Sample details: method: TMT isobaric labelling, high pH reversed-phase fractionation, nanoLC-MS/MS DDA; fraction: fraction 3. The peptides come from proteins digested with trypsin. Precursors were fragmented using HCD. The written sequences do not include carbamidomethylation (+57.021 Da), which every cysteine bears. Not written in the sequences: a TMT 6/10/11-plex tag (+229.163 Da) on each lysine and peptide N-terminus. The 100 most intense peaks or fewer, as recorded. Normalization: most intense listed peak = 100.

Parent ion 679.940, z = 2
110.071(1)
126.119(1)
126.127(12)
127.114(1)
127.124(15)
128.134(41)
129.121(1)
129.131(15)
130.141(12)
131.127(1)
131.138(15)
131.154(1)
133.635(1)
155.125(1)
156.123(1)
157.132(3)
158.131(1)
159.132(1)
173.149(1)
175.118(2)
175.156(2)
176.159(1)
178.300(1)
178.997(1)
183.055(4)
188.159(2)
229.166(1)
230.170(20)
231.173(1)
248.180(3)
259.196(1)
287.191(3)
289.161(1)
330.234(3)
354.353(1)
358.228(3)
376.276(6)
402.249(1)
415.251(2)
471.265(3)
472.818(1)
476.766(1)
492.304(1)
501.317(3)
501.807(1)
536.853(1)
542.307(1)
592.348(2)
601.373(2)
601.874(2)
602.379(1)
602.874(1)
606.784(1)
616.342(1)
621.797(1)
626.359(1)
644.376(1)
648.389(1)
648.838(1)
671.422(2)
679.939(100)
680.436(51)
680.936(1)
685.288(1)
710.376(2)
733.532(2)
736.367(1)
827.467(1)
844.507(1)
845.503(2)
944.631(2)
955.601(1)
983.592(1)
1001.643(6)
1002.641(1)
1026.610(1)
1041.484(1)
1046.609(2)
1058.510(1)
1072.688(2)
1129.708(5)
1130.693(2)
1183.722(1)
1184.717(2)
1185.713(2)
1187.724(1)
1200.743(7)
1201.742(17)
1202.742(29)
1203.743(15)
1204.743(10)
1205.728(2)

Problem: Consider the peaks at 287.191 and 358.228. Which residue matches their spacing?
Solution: gap=71.037; residue=alanine (A); residue mass=71.037

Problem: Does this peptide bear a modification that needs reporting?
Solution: No modifications to list.

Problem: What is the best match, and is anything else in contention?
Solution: GAGPNKK [probable]

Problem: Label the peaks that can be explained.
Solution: 376.276 (y1); 733.532 (y2); 944.631 (y4); 472.818 (y4²⁺); 1001.643 (y5); 1072.688 (y6); 536.853 (y6²⁺); 287.191 (b1); 358.228 (b2); 415.251 (b3); 492.304 (b6²⁺); 259.196 (a1); 330.234 (a2); 671.422 (p-NH3²⁺); 679.939 (p²⁺); 230.170 (intact tag); 126.119 (reporter); 126.127 (reporter); 127.124 (reporter); 128.134 (reporter); 129.131 (reporter); 130.141 (reporter); 131.138 (reporter); 231.173 (intact tag 13C); 680.436 (p²⁺ 13C); 680.936 (p²⁺ 13C2); 1002.641 (y5 13C)